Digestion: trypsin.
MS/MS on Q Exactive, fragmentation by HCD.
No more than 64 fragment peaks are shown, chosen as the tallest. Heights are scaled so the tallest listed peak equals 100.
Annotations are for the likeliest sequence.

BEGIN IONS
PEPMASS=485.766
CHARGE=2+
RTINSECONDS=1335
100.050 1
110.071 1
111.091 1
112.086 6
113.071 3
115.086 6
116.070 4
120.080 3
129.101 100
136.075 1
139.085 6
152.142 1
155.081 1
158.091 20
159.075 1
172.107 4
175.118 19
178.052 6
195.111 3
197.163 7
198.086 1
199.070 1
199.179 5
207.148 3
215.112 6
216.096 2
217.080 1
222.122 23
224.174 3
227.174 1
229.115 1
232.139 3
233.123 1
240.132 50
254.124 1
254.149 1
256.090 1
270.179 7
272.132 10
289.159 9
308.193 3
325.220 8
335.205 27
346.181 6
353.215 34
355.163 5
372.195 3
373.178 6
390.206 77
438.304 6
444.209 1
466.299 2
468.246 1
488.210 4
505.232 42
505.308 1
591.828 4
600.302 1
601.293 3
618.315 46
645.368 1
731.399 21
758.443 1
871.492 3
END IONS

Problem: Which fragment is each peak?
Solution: 175.118 y1, 232.139 y2, 289.159 y3, 390.206 y4, 505.232 y5, 618.315 y6, 731.399 y7, 240.132 b2, 353.215 b3, 466.299 b4, 158.091 y1-NH3, 215.112 y2-NH3, 272.132 y3-NH3, 372.195 y4-H2O, 373.178 y4-NH3, 488.210 y5-NH3, 600.302 y6-H2O, 601.293 y6-NH3, 222.122 b2-H2O, 335.205 b3-H2O, 325.220 a3, 438.304 a4, 159.075 internal TG, 198.086 internal TGG-H2O, 199.070 internal DT-H2O, 199.179 internal IL-CO, 216.096 internal TGG, 217.080 internal DT, 227.174 internal IL, 229.115 internal LD, 112.086 immonium R-NH3

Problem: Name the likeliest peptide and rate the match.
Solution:
1. [-17.0265]-QKILDTGGR: 99%

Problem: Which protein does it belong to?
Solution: Large ribosomal subunit protein bL31 (rpmE, Q9K4E5), residues 49 to 57.

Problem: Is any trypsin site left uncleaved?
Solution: The number of missed sites is 1: after K2.

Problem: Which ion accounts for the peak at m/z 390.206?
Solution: At m/z 390.206: y4, corresponding to the last 4 residues (TGGR), charge 1+.